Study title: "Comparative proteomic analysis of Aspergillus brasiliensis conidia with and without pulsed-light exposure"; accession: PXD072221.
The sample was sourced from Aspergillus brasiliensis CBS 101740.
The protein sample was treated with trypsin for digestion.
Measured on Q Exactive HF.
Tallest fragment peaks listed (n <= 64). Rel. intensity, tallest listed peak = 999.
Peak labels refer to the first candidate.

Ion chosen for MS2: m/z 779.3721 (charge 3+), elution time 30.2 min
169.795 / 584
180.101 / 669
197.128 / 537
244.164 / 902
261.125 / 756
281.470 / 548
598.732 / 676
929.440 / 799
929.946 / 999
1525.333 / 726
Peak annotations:
929.946  y16++ iso1
244.164  y2
929.440  y16++
261.125  b2
180.101  y3++
197.128  b2-CH4SO
Interpretation: LM[Oxidation]AFPQAVQDC[Carbamidomethyl]DEATKRDPK (0.60)
Observed mass: 2335.094 Da